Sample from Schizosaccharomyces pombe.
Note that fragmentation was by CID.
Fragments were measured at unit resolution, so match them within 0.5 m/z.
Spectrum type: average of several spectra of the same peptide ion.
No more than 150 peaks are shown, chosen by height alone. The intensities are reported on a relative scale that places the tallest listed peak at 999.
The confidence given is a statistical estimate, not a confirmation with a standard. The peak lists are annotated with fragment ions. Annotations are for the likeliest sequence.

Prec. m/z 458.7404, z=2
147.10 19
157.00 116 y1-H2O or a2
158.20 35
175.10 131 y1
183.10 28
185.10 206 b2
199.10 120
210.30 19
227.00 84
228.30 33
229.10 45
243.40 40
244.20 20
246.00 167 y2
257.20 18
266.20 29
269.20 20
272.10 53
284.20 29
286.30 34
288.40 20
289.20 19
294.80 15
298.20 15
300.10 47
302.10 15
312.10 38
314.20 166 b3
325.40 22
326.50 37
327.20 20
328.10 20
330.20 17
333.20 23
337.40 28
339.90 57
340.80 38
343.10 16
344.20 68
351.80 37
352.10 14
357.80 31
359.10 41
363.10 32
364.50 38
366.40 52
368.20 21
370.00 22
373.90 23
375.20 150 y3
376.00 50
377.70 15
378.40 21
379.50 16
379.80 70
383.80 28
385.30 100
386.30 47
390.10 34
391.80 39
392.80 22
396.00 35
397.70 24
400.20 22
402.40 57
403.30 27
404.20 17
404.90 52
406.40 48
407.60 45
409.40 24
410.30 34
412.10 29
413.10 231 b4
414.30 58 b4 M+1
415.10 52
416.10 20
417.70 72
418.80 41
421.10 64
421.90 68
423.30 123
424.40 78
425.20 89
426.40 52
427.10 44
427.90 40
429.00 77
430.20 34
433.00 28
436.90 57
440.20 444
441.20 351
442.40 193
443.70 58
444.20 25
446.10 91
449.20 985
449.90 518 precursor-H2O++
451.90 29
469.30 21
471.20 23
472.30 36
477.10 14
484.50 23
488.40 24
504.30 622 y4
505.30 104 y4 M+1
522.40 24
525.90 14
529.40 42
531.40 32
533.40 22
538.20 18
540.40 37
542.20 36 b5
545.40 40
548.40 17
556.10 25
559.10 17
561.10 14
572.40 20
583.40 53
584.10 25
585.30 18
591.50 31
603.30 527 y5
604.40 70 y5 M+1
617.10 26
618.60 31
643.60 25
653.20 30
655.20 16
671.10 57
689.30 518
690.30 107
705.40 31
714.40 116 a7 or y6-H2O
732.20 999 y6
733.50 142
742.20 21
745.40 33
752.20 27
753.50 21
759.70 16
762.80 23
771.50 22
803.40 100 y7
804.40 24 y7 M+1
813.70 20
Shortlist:
* LAEVEEAR (prob. 0.99)
Mods: none | Intensity explained: 38% | Protein's organism: Schizosaccharomyces pombe | Residues whose order the peaks leave open: none